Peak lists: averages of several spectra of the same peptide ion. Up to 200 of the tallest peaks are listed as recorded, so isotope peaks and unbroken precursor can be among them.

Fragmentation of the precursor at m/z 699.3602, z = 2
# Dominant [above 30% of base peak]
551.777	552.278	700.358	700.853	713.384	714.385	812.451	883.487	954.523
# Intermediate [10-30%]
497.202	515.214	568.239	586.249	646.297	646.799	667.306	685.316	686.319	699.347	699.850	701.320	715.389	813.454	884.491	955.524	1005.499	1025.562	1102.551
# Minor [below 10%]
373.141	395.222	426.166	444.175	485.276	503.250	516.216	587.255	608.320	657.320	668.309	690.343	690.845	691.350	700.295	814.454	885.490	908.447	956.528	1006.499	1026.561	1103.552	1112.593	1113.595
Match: GGGGGSAAAVPAEIAGR
Assignment confidence: 90%
Mods: none | Calculated monoisotopic mass: 1396.7059 Da | Explained intensity: 65% | Bonds covered: 6 of 16 | Residues the ladder does not order: P11-R17
Peaks accounted for:
713.384  y7
714.385  y7 M+1
883.487  y9
812.451  y8
954.523  y10
685.316  b10
884.491  y9 M+1
586.249  b9
955.524  y10 M+1
699.347  precursor 2+
813.454  y8 M+1
497.202  b8-H2O
667.306  b10-H2O
1025.562  y11
515.214  b8
699.850  precursor 2+ M+1
715.389  y7 M+2
686.319  b10 M+1
568.239  b9-H2O
426.166  b7-H2O
587.255  b9 M+1
1026.561  y11 M+1
444.175  b7
657.320  a10
668.309  b10-H2O M+1
885.490  y9 M+2
690.845  precursor-H2O 2+ M+1
690.343  precursor-H2O 2+
956.528  y10 M+2
814.454  y8 M+2
1112.593  y12
373.141  b6
691.350  precursor-H2O 2+ M+2
1113.595  y12 M+1
516.216  b8 M+1

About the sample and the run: Species of origin: Zea mays. Fragmentation by CID.